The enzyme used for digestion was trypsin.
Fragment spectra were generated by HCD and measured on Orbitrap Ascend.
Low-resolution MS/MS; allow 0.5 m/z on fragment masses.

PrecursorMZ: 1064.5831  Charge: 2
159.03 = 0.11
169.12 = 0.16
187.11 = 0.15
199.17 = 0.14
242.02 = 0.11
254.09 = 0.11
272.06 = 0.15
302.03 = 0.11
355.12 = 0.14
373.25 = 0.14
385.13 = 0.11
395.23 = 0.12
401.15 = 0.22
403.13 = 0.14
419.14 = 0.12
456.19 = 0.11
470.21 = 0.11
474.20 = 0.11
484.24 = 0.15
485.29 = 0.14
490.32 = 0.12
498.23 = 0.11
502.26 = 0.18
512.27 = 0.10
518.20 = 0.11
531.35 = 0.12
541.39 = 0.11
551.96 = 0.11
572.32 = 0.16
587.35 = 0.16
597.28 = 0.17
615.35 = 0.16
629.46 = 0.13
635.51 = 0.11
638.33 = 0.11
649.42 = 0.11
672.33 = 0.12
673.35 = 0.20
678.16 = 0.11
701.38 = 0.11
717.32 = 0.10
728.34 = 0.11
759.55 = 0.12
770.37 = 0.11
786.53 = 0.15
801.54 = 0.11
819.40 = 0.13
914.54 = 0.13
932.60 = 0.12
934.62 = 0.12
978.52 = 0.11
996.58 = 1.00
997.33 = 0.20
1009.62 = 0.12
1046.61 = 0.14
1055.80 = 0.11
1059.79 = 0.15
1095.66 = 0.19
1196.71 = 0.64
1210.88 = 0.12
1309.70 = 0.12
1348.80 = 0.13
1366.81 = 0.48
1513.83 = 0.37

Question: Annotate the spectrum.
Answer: 485.29: y5, 572.32: y6, 673.35: y7, 786.53: y8, 996.58: y10, 1095.66: y11, 1196.71: y12, 1309.70: y13, 1366.81: y14, 1513.83: y15, 272.06: b3, 401.15: b4, 615.35: b6, 819.40: b8, 932.60: b9, 1348.80: y14-H2O, 254.09: b3-H2O, 498.23: b5-H2O, 597.28: b6-H2O, 914.54: b9-H2O, 187.11: a2, 373.25: a4, 587.35: a6, 1055.80: prec-H2O^2+

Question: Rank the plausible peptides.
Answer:
  LTGEDVFGITVPLITSTTGAK[Label:13C(6)15N(2)], probability 0.99

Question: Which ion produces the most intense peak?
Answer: m/z: 996.58 | Ion: y10 | Description: the last 10 residues (PLITSTTGAK), charge 1+

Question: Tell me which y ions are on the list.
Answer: y5, y6, y7, y8, y10, y11, y12, y13, y14 and y15.

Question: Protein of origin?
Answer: Tyrosine--tRNA ligase, mitochondrial (YARS2, Q9Y2Z4), residues 261 to 281.